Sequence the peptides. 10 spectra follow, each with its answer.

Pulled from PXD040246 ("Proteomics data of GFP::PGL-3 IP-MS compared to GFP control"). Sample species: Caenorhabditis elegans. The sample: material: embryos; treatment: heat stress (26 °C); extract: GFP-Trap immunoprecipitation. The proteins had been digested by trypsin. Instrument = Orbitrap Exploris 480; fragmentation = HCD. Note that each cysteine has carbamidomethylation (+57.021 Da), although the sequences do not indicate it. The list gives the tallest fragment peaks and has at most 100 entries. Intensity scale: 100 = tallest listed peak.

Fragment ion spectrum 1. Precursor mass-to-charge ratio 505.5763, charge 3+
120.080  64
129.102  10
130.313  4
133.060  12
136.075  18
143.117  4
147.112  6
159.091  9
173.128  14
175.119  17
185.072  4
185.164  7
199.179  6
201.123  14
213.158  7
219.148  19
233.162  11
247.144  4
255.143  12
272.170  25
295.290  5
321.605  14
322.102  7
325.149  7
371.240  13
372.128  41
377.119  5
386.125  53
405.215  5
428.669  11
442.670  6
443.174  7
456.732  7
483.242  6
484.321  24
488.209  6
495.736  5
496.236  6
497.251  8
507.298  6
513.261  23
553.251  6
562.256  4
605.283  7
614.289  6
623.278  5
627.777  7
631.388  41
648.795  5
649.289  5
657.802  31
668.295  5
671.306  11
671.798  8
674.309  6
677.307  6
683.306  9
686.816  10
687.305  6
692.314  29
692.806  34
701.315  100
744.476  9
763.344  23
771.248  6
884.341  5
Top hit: ISSSDNEIFLVPR, carrying a calcium ion in place of two protons (+37.947 Da) at an undetermined site, probability 0.90
Source protein: Skp1-related protein (skr-1, G5ECU1)
Taxon: Caenorhabditis elegans
Observed mass: 1513.707 Da
Labelled peaks:
mz,ion
120.080,Imm-F
173.128,a2
175.119,y1
185.164,int. LV-CO
201.123,b2
213.158,int. LV
255.143,y2-NH3
272.170,y2
371.240,y3
484.321,y4
513.261,y8++
562.256,y9-NH3++
605.283,y10-H2O++
614.289,y10++
631.388,y5
648.795,y11-H2O++
649.289,y11-NH3++
657.802,y11++
692.314,y12-H2O++
692.806,y12-NH3++
701.315,y12++
744.476,y6
771.248,b7
884.341,b8

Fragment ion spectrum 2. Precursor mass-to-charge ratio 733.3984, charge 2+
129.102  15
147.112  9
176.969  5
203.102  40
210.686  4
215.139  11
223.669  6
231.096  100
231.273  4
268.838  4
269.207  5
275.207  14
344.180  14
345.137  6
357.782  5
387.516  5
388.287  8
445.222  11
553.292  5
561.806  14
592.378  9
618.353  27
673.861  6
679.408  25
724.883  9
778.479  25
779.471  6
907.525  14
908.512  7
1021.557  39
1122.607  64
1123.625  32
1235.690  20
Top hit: TEITNEVSGFIKK, probability 0.99
PTMs: none
Source protein: Elongation factor 1-alpha (eef-1A.1, P53013)
Taxon: Caenorhabditis elegans
Observed mass: 1464.782 Da
Labelled peaks:
mz,ion
129.102,y1-H2O
147.112,y1
203.102,a2
215.139,int. IT
231.096,b2
275.207,y2
344.180,b3
345.137,int. TNE
388.287,y3
445.222,b4
553.292,y10-NH3++
561.806,y10++
592.378,y5
618.353,y11++
673.861,y12-H2O++
679.408,y6
724.883,precursor-NH3++
778.479,y7
907.525,y8
1021.557,y9
1122.607,y10
1235.690,y11

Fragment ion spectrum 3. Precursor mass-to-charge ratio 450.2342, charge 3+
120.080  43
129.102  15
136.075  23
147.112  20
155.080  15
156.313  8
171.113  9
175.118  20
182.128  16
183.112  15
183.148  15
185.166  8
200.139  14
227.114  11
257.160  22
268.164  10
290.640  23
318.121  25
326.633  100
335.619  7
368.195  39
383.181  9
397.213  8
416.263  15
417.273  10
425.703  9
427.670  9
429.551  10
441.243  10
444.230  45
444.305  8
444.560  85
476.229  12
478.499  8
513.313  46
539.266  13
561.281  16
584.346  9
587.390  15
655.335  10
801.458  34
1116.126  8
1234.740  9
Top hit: QVAVTDIAPGALR plus a calcium ion in place of two protons (+37.947 Da), site not determined, probability 0.90
Source protein: Staphylococcal nuclease domain-containing protein 1 (tsn-1, Q19328)
Taxon: Caenorhabditis elegans
Observed mass: 1347.681 Da
Labelled peaks:
mz,ion
175.118,y1
200.139,a2
257.160,y5++
416.263,y4
425.703,y8++
444.230,precursor-H2O+++
444.560,precursor-NH3+++
476.229,y9++
513.313,y5
561.281,y11++
584.346,y6

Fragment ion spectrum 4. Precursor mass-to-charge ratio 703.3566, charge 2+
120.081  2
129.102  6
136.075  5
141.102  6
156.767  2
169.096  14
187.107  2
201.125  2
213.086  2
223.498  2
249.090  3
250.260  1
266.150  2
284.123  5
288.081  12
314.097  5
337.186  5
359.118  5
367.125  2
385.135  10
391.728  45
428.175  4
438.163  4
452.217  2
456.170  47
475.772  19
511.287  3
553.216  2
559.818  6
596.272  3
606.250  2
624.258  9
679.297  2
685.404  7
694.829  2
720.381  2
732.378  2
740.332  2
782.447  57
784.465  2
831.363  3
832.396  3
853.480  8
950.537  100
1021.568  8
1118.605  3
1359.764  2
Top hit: N[Deamidated]GDPAPAPPAAGTIR, probability 0.90
PTMs: deamidation on N1
Source protein: Glutathione S-transferase omega (C02D5.4, D7SFI3)
Taxon: Caenorhabditis elegans
Observed mass: 1404.699 Da
Labelled peaks:
mz,ion
141.102,int. PA-CO
169.096,int. PA
213.086,int. DP
266.150,int. PAP
284.123,int. DPA
288.081,b3
337.186,int. PAPA
367.125,b4-H2O
385.135,b4
391.728,y8++
428.175,a5
438.163,b5-H2O
456.170,b5
475.772,y10++
511.287,y11++
553.216,b6
559.818,y12++
606.250,b7-H2O
624.258,b7
685.404,y7
782.447,y8
853.480,y9
950.537,y10
1021.568,y11

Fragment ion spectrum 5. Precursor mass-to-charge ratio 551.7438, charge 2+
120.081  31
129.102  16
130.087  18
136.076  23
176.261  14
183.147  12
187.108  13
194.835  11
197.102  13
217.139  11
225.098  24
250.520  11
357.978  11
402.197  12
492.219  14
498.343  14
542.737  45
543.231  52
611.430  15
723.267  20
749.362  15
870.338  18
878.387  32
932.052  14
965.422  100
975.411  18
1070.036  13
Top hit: HSEFAEFLT with a sodium ion in place of a proton (+21.982 Da) (unlocalised), probability 0.90
Source protein: COP9 signalosome complex subunit 4 (csn-4, Q9N359)
Taxon: Caenorhabditis elegans
Observed mass: 1101.473 Da
Labelled peaks:
mz,ion
120.081,Imm-F
197.102,a2
225.098,b2
492.219,b8++
542.737,precursor-H2O++
543.231,precursor-NH3++
723.267,b6
749.362,y6
870.338,b7
878.387,y7
965.422,y8

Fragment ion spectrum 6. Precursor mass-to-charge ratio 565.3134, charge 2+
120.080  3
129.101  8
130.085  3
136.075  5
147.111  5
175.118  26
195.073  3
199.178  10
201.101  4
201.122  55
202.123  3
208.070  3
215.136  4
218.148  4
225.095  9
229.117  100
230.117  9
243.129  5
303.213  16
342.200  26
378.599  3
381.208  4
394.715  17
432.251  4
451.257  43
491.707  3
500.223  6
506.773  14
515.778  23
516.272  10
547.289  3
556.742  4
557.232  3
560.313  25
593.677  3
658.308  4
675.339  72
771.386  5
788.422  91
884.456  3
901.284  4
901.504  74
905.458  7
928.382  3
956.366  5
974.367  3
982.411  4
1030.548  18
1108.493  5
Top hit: VEIIDQEKR, probability 0.99
PTMs: none
Source protein: FACT complex subunit spt-16 (spt-16, Q9N5R9)
Taxon: Caenorhabditis elegans
Observed mass: 1128.612 Da
Labelled peaks:
mz,ion
175.118,y1
201.122,a2
229.117,b2
303.213,y2
342.200,b3
394.715,y6++
432.251,y3
451.257,y7++
506.773,y8-H2O++
515.778,y8++
560.313,y4
658.308,y5-NH3
675.339,y5
788.422,y6
901.504,y7
1030.548,y8

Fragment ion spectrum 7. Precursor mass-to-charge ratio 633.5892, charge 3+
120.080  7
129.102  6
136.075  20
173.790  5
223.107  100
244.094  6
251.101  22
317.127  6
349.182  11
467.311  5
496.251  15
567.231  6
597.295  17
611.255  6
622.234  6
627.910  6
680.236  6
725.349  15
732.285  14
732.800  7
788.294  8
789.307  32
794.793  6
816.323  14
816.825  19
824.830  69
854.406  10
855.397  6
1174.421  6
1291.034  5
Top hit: SYANNESPCEQTFSSR with a sodium ion in place of a proton (+21.982 Da); the site is not settled, probability 0.90
Source protein: Vitellogenin-6 (vit-6, P18948)
Taxon: Caenorhabditis elegans
Observed mass: 1897.746 Da
Labelled peaks:
mz,ion
120.080,Imm-F
136.075,Imm-Y
223.107,a2
251.101,b2
349.182,y3
496.251,y4
597.295,y5
627.910,precursor-NH3+++
725.349,y6
732.285,y12++
788.294,b7
789.307,y13++
816.323,y14-NH3++
816.825,y14-NH3++ 13C
824.830,y14++
854.406,y7
1174.421,b10

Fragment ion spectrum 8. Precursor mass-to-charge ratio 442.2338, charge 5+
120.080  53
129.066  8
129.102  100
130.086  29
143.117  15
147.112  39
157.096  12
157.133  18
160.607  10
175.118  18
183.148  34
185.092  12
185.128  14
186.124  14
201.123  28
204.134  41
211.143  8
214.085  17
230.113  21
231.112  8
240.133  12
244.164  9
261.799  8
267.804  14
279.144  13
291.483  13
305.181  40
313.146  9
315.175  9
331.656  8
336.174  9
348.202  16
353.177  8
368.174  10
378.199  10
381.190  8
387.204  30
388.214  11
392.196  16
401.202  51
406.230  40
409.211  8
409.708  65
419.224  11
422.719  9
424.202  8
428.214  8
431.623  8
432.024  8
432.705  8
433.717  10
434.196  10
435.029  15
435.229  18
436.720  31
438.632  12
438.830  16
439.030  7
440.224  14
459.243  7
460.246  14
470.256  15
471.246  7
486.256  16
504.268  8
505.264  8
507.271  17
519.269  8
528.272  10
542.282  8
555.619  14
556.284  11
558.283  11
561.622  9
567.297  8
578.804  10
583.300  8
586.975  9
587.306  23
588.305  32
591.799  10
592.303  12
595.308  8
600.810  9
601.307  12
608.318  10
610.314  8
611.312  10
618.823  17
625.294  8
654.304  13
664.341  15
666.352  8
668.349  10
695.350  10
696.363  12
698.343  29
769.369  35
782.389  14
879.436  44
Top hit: PIHTSAGHAVTQKPSSTTTTGK, probability 0.99
PTMs: none
Source protein: Stress-induced protein 1 (sip-1, Q20363)
Taxon: Caenorhabditis elegans
Observed mass: 2206.133 Da
Labelled peaks:
mz,ion
129.102,y1-H2O
130.086,y1-NH3
147.112,y1
183.148,a2
186.124,y2-H2O
204.134,y2
211.143,b2
267.804,b8+++
291.483,b9+++
305.181,y3
348.202,b3
388.214,y4-H2O
392.196,b8-H2O++
401.202,b8++
406.230,y4
436.720,b9++
438.632,precursor-H2O^5
438.830,precursor-NH3^5
439.030,precursor-NH3^5 13C
440.224,y9++
486.256,b10++
504.268,y10++
507.271,y5
586.975,y18+++
591.799,b12-H2O++
592.303,b12-NH3++
600.810,b12++
601.307,b18+++
608.318,y6
610.314,y12-NH3++
618.823,y12++
664.341,b7
668.349,y13++
695.350,y7
782.389,y8
879.436,y9

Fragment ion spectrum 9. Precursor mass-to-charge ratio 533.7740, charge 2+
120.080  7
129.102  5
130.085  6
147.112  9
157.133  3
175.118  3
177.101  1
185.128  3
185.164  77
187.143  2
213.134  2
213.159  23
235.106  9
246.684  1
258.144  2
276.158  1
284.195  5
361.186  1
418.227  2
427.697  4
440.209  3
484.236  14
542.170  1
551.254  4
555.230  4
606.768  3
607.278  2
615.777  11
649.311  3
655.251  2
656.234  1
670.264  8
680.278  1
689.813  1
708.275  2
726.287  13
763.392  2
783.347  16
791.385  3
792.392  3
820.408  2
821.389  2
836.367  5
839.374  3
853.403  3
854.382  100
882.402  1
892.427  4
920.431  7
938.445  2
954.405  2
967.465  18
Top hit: VIAIDDAAEK with a sodium ion in place of a proton (+21.982 Da) (unlocalised), probability 0.90
Source protein: Guanyl-specific ribonuclease pgl-1 (pgl-1, Q9TZQ3)
Taxon: Caenorhabditis elegans
Observed mass: 1065.533 Da
Labelled peaks:
mz,ion
129.102,y1-H2O
130.085,y1-NH3
147.112,y1
157.133,int. IA-CO
185.128,int. IA
185.164,a2
213.159,b2
258.144,y2-H2O
276.158,y2
284.195,b3
418.227,y4
427.697,y8++
484.236,y9++
555.230,y5
649.311,b6
670.264,y6
763.392,a8
783.347,y7
791.385,b8
836.367,y8-H2O
854.382,y8
920.431,b9
967.465,y9

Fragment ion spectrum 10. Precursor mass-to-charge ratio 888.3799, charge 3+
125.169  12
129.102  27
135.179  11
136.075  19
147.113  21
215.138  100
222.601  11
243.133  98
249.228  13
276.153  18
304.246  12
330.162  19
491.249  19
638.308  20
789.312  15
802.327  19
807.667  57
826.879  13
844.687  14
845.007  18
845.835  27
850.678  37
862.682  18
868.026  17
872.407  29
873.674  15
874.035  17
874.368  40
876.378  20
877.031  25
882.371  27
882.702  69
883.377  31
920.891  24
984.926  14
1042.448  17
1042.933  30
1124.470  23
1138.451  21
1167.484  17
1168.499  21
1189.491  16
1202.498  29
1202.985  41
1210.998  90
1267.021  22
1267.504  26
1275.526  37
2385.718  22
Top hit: IESSYDKEEQSEENTSFFTNEK + a sodium ion in place of a proton (+21.982 Da) (site open), probability 0.90
Observed mass: 2662.118 Da
Labelled peaks:
mz,ion
129.102,y1-H2O
136.075,Imm-Y
147.113,y1
215.138,a2
243.133,b2
276.153,y2
330.162,b3
491.249,y4
638.308,y5
807.667,y20+++
845.835,b14++
850.678,y21+++
872.407,y7
882.371,precursor-H2O+++
882.702,precursor-NH3+++
920.891,y15++
984.926,y16++
1042.448,y17++
1167.484,y19++
1202.498,y20-NH3++
1210.998,y20++
1267.021,y21-NH3++
1275.526,y21++